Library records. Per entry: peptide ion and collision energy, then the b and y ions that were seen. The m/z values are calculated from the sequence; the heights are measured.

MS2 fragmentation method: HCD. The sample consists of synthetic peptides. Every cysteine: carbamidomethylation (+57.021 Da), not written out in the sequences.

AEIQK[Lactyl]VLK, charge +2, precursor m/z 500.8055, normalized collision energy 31
147.113/54 <y1>
201.087/100 <b2>
260.197/38 <y2>
314.171/11 <b3>
321.676/1 <b5^2+>
344.224/4 <y5^2+>
359.265/20 <y3>
400.766/14 <y6^2+>
559.381/42 <y4>
642.346/2 <b5>
687.440/68 <y5>
800.524/88 <y6>
929.567/9 <y7>

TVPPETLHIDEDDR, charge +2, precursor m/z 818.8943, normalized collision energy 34
175.119/52 <y1>
201.123/13 <b2>
395.229/12 <b4>
405.173/24 <y3>
534.215/14 <y4>
625.319/8 <b6>
670.310/9 <y11^2+>
1103.573/100 <b10>
1232.616/91 <b11>

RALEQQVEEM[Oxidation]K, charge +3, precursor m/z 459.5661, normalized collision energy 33
147.113/10 <y1>
171.118/1 <b3^2+>
212.099/2 <y3^2+>
228.146/20 <b2>
235.640/4 <b4^2+>
294.148/31 <y2>
299.669/8 <b5^2+>
326.155/1 <y5^2+>
341.230/78 <b3>
363.698/3 <b6^2+>
413.233/1 <b7^2+>
423.191/11 <y3>
470.272/100 <b4>
552.233/35 <y4>
598.331/52 <b5>
651.302/23 <y5>
726.389/33 <b6>
779.360/3 <y6>
825.458/1 <b7>

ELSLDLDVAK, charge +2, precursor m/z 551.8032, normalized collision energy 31
147.113/53 <y1>
218.150/41 <y2>
243.134/61 <b2>
317.218/12 <y3>
330.166/18 <b3>
387.224/9 <y7^2+>
430.740/5 <y8^2+>
432.245/23 <y4>
443.250/36 <b4>
545.329/59 <y5>
558.277/3 <b5>
660.356/100 <y6>
773.440/22 <y7>
860.472/65 <y8>

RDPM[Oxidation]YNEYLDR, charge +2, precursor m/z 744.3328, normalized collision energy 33
175.119/100 <y1>
272.135/78 <b2>
290.146/3 <y2>
397.169/3 <b6^2+>
403.230/3 <y3>
461.690/6 <b7^2+>
566.293/17 <y4>
793.330/4 <b6>
809.379/4 <y6>
922.372/10 <b7>
972.442/6 <y7>
1085.436/7 <b8>
1198.520/3 <b9>
1216.530/14 <y9>
1313.547/11 <b10>

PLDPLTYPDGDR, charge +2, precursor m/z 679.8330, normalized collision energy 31
175.119/45 <y1>
211.144/51 <b2>
326.171/100 <b3>
347.167/35 <y3>
412.183/6 <y7^2+>
517.251/18 <y9^2+>
536.308/3 <b5>
559.247/25 <y5>
722.310/28 <y6>
800.419/3 <b7>
823.358/40 <y7>
936.442/17 <y8>
1012.499/2 <b9>
1033.495/84 <y9>
1148.522/14 <y10>
1261.606/3 <y11>

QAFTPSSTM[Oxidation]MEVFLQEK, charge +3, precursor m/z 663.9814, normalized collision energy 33
147.113/71 <y1>
200.103/17 <b2>
276.155/21 <y2>
347.171/9 <b3>
404.214/31 <y3>
448.219/15 <b4>
517.298/37 <y4>
664.366/100 <y5>
763.435/52 <y6>
892.477/44 <y7>
1023.518/23 <y8>
1170.553/17 <y9>

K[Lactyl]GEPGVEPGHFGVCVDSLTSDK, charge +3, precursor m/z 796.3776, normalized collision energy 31
147.113/42 <y1>
258.145/51 <b2>
262.140/9 <y2>
349.172/4 <y3>
383.185/27 <y7^2+>
387.187/100 <b3>
450.219/23 <y4>
484.240/3 <b4>
530.757/7 <b10^2+>
541.262/3 <b5>
563.304/4 <y5>
650.336/18 <y6>
682.336/5 <b13^2+>
732.843/3 <y13^2+>
762.351/3 <b14^2+>
765.362/6 <y7>
769.373/6 <b7>
864.431/1 <y8>
923.447/2 <b9>
1019.981/10 <b19^2+>
1024.462/1 <y9>
1060.506/8 <b10>
1180.551/1 <y11>
1327.620/3 <y12>
1464.679/2 <y13>
1521.700/5 <y14>

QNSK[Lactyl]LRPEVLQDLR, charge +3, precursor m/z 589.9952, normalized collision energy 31
175.119/9 <y1>
243.109/5 <b2>
266.148/1 <y4^2+>
288.203/100 <y2>
322.690/3 <y5^2+>
330.141/4 <b3>
400.225/1 <b6^2+>
403.230/7 <y3>
485.272/5 <y8^2+>
530.257/1 <b4>
531.289/19 <y4>
562.807/1 <b9^2+>
563.322/20 <y9^2+>
619.349/1 <b10^2+>
619.864/53 <y10^2+>
644.373/14 <y5>
683.378/1 <b11^2+>
719.922/14 <y11^2+>
743.441/5 <y6>
763.438/38 <y12^2+>
799.442/2 <b6>
820.460/15 <y13^2+>
872.484/3 <y7>
896.495/1 <b7>
969.536/19 <y8>
1237.690/1 <b10>

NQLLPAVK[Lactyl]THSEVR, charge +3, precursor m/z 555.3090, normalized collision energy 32
175.119/9 <y1>
243.109/50 <b2>
274.187/11 <y2>
356.193/30 <b3>
364.688/1 <y6^2+>
464.746/6 <y7^2+>
469.277/2 <b4>
490.262/8 <y4>
514.280/12 <y8^2+>
549.799/17 <y9^2+>
598.325/100 <y10^2+>
627.321/9 <y5>
637.367/1 <b6>
654.867/19 <y11^2+>
711.409/3 <y12^2+>
728.369/22 <y6>
745.404/3 <b13^2+>
928.485/17 <y7>
1027.553/8 <y8>
1098.590/2 <y9>
1195.643/11 <y10>

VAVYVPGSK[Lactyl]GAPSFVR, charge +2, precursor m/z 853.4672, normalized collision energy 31
171.113/29 <b2>
175.119/72 <y1>
270.181/54 <b3>
274.187/9 <y2>
421.256/6 <y3>
433.245/39 <b4>
510.777/2 <y9^2+>
532.313/5 <b5>
539.288/1 <y10^2+>
587.814/35 <y11^2+>
599.827/4 <b12^2+>
605.341/15 <y5>
637.349/2 <y12^2+>
733.399/10 <y7>
766.411/3 <b15^2+>
768.414/2 <y14^2+>
773.419/6 <b8>
933.515/5 <y8>
973.535/2 <b9>
1020.547/1 <y9>
1077.569/4 <y10>
1174.621/100 <y11>
1198.647/5 <b12>
1273.690/5 <y12>
1285.679/3 <b13>
1436.753/2 <y13>
1535.822/1 <y14>